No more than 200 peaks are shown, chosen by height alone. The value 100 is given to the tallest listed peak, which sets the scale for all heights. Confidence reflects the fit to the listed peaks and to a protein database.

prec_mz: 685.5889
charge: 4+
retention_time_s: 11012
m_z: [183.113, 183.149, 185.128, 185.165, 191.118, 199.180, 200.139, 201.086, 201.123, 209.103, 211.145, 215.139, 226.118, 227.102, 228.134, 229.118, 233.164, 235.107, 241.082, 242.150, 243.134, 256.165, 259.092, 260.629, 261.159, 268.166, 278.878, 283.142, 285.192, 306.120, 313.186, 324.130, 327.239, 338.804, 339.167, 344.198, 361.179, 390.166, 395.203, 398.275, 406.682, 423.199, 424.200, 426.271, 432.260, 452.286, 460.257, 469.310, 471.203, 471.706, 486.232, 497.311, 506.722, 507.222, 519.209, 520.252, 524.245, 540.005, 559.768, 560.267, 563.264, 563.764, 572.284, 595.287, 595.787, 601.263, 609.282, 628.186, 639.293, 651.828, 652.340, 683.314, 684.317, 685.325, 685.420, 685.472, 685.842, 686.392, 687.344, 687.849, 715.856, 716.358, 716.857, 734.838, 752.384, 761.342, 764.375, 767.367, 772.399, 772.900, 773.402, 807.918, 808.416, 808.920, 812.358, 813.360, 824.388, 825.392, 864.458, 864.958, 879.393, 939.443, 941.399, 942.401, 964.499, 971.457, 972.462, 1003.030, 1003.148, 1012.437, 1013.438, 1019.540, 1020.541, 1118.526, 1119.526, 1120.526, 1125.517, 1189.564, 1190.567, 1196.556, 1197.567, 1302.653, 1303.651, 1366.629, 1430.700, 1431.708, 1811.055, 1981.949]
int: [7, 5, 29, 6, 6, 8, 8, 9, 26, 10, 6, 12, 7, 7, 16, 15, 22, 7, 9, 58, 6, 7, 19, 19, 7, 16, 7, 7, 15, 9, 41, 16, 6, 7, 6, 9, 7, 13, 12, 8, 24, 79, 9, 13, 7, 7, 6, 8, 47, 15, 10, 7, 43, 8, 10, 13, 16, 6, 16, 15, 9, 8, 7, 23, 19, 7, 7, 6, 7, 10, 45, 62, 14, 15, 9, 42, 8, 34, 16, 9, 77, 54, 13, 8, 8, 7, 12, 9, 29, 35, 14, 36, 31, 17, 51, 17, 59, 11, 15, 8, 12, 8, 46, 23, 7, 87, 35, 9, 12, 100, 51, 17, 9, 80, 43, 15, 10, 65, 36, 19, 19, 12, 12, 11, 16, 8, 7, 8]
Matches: {"HADVPYEEALALGALAFFGDKYADR": "99%"}
PTMs: none
Mass error: -2.7 ppm
Cleavages seen: 21 of 24
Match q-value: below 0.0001
Residues the ladder does not order: H1-A2, A23-R25
Fragment ions:
- 185.128: int(AL)
- 201.086: int(EA)
- 209.103: b2+
- 235.107: int(YA)
- 241.082: int(EE-H2O)
- 242.150: int(ALG)
- 256.165: int(ALA)
- 259.092: int(EE)
- 260.629: b5++
- 306.120: b3-H2O+
- 313.186: int(ALGA)
- 324.130: b3+
- 361.179: y3+
- 390.166: int(PYE)
- 395.203: a4+
- 406.682: b7++
- 423.199: b4+
- 424.200: b4+ iso1
- 471.203: b8++
- 471.706: b8++ iso1
- 486.232: y8++
- 506.722: b9++
- 507.222: b9++ iso1
- 519.209: int(PYEE)
- 520.252: b5+
- 524.245: y4+
- 559.768: y9++
- 560.267: y9++ iso1
- 563.264: b10++
- 563.764: b10++ iso1
- 595.287: y10++
- 595.787: y10++ iso1
- 651.828: y11++
- 652.340: y5+
- 683.314: b6+
- 684.317: b6+ iso1
- 687.344: y12++
- 687.849: y12++ iso1
- 715.856: y13++
- 716.358: y13++ iso1
- 716.857: y13++ iso2
- 767.367: y6+
- 772.399: y14++
- 772.900: y14++ iso1
- 773.402: y14++ iso2
- 807.918: y15++
- 808.416: y15++ iso1
- 808.920: y15++ iso2
- 812.358: b7+
- 813.360: b7+ iso1
- 824.388: y7+
- 825.392: y7+ iso1
- 864.458: y16++
- 864.958: y16++ iso1
- 941.399: b8+
- 942.401: b8+ iso1
- 964.499: y18++
- 971.457: y8+
- 972.462: y8+ iso1
- 1012.437: b9+
- 1013.438: b9+ iso1
- 1118.526: y9+
- 1119.526: y9+ iso1
- 1120.526: y9+ iso2
- 1125.517: b10+
- 1189.564: y10+
- 1190.567: y10+ iso1
- 1196.556: b11+
- 1197.567: b11+ iso1
- 1302.653: y11+
- 1303.651: y11+ iso1
- 1430.700: y13+
- 1431.708: y13+ iso1

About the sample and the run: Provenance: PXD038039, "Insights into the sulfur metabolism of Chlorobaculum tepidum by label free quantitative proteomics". The specimen is from Chlorobaculum tepidum TLS. Sample details: material: whole cell lysate; time: 20 hours post incubation. Proteins were subjected to digestion with trypsin. Precursor fragmentation: HCD.